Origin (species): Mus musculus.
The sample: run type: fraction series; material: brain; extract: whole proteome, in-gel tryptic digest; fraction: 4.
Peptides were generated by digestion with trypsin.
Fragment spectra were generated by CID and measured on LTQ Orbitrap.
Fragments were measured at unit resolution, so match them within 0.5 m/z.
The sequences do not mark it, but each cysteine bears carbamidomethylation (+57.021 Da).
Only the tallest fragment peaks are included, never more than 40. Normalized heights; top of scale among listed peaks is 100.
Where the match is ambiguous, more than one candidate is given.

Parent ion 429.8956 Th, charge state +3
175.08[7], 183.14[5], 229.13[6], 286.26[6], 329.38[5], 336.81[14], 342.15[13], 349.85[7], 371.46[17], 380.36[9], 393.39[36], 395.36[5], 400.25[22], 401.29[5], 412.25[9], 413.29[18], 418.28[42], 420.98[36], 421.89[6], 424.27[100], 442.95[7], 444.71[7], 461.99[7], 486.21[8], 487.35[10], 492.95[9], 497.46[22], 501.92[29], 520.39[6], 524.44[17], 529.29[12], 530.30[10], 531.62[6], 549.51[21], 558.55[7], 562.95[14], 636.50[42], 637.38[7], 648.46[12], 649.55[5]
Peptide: TAIPFTQEPQR (prob. 99%)
PTMs: none
Explained intensity: 33%
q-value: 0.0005
Organism: Mus musculus
Neutral mass: 1286.665 Da
Residues the ladder does not order: T1-A2, P4-T6, P9-Q10
Peak labels:
- 424.27: prec-18^3
- 501.92: y(8)^2
- 400.25: y(3)
- 371.46: b(7)-18^2 or y(6)-17^2
- 529.29: y(4)
- 558.55: y(9)^2
- 175.08: y(1)
- 329.38: y(5)^2
- 401.29: y(3)+i